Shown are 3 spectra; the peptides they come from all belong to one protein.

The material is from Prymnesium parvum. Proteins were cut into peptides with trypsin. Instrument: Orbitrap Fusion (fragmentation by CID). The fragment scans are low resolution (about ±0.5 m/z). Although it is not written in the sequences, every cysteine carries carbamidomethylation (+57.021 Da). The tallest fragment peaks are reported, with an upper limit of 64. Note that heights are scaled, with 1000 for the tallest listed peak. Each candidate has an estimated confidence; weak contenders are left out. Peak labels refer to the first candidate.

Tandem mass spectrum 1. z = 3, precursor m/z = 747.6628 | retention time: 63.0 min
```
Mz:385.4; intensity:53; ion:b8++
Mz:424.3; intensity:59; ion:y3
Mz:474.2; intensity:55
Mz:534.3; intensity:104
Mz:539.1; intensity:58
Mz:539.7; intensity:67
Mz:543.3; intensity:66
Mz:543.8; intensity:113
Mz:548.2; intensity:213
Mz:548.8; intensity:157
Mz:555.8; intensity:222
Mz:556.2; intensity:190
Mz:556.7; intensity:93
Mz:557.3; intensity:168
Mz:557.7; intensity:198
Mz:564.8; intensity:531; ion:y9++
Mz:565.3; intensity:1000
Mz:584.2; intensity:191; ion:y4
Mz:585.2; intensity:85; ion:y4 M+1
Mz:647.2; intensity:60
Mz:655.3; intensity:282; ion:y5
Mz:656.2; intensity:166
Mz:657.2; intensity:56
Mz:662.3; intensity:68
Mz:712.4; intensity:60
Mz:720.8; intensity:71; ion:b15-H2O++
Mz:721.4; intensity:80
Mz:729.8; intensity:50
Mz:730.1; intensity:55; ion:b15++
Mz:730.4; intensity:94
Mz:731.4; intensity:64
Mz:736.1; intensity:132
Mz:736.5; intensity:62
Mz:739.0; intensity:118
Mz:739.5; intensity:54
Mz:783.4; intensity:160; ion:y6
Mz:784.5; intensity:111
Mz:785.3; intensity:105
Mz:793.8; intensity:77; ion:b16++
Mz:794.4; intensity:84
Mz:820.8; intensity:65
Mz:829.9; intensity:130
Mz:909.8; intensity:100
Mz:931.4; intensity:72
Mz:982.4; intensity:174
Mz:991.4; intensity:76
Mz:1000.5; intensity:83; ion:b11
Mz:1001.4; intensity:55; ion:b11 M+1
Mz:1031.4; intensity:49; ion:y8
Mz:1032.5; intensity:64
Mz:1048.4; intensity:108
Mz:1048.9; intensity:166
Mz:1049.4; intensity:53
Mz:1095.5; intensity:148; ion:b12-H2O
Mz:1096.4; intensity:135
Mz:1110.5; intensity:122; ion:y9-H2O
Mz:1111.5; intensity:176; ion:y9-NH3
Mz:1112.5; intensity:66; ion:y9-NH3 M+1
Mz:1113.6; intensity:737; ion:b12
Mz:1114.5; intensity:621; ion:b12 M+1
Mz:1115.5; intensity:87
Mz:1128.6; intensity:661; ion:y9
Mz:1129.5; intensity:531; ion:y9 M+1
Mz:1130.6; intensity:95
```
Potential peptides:
1. ADASSAHEGSSLPTFQACYNK | 0.99

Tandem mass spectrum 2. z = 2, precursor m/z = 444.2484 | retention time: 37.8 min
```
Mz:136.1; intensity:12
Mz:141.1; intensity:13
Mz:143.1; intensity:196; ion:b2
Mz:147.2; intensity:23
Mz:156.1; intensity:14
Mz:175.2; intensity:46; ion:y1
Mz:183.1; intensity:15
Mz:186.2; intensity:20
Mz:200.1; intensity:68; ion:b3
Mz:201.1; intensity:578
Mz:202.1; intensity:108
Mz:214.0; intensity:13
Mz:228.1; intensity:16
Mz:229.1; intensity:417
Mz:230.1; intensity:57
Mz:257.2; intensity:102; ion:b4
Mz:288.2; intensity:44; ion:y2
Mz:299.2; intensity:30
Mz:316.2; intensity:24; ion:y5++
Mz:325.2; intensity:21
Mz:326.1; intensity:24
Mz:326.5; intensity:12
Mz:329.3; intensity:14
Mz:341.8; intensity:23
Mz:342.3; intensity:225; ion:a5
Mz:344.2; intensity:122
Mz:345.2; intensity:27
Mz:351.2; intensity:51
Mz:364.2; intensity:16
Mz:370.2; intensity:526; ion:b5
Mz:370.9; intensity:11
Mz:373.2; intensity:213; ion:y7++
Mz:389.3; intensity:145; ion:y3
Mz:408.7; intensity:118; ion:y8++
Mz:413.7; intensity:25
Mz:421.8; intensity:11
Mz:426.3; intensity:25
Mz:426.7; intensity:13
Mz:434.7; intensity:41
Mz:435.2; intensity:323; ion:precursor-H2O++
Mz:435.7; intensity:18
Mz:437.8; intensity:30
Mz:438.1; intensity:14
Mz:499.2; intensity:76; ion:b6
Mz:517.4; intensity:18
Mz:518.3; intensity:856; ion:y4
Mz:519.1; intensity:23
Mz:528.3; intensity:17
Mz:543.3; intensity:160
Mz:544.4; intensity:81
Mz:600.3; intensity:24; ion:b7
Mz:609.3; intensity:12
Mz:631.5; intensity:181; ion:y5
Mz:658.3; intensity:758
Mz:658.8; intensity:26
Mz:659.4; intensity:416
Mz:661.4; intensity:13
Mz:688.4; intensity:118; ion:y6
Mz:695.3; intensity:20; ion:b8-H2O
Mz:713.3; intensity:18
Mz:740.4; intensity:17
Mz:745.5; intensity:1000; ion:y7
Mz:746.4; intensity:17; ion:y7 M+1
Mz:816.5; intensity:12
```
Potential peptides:
1. AAGGIETLR | 0.99

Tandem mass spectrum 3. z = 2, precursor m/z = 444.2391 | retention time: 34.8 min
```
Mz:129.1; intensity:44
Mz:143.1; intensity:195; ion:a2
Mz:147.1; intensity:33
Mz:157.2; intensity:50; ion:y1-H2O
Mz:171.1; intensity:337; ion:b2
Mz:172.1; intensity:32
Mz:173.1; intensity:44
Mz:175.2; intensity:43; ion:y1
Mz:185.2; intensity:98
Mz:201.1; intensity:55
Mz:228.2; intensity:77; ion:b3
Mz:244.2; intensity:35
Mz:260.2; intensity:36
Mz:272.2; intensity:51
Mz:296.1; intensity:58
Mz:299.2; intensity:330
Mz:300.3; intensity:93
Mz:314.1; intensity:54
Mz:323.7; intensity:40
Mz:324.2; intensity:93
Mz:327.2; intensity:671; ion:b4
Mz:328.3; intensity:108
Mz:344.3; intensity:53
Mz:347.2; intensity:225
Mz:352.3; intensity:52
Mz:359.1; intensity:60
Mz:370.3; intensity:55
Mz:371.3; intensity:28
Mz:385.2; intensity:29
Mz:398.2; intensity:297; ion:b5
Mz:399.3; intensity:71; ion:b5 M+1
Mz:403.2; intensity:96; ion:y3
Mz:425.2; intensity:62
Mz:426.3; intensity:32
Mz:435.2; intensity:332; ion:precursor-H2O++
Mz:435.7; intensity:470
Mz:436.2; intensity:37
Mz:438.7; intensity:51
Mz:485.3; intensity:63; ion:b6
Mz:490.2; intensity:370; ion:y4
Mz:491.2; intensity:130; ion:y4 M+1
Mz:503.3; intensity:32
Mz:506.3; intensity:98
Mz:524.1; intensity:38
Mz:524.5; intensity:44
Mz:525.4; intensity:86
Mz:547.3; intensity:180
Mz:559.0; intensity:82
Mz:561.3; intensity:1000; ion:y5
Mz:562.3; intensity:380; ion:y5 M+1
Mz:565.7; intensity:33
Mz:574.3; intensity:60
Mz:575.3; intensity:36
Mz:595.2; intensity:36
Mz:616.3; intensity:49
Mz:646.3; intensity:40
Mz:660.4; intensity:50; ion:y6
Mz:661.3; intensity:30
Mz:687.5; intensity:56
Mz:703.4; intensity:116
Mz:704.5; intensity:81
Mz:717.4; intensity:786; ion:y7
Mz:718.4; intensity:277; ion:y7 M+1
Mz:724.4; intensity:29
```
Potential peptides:
1. AVGVASPMR | 0.99

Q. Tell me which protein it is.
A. phosphoenolpyruvate carboxylase (AB1Y20_013305, A0AB34IN59).

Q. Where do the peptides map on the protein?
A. ADASSAHEGSSLPTFQACYNK (111-131), AVGVASPMR (551-559), AAGGIETLR (764-772).

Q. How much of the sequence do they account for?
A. Of 947 residues, they cover 39 (4%).